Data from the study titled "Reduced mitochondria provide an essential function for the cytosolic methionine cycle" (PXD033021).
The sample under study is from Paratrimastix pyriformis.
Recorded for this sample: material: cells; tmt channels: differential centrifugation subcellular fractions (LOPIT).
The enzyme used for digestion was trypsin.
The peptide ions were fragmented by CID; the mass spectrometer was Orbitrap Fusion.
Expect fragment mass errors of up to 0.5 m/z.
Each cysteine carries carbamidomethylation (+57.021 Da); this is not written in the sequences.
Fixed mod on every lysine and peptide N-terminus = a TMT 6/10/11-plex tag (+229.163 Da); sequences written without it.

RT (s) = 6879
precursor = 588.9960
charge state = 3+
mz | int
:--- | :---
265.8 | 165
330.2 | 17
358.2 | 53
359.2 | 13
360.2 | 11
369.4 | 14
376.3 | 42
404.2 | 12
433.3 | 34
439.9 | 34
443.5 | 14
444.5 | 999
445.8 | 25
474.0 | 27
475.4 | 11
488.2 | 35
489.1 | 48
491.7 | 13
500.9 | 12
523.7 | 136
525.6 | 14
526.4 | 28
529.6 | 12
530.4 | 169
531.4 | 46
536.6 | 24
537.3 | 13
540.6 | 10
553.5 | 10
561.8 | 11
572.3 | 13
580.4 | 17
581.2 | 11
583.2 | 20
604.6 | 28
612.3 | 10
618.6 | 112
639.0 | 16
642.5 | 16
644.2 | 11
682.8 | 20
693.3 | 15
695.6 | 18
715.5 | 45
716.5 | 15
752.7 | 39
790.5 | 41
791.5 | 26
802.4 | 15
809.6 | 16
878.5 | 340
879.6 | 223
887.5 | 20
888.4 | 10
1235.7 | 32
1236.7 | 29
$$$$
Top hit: VEWAYPPYPGK (99%)
Modifications: only the fixed ones
Chemical formula: C81[13C]8H127N15[15N]2O20
Calculated monoisotopic mass: 1763.9652 Da
Precursor mass error: +0.5 ppm
Bond coverage: 6 of 10
Peak annotations:
265.8 y_3^2
376.3 y_1
433.3 y_2
439.9 b_5^2
444.5 y_6^2
488.2 b_6^2
530.4 y_3
531.4 y_3 M+1
618.6 b_8^2
715.5 b_4
716.5 b_4 M+1
790.5 y_5
791.5 y_5 M+1
878.5 b_5
879.6 b_5 M+1
887.5 y_6
888.4 y_6 M+1
1235.7 b_8
1236.7 b_8 M+1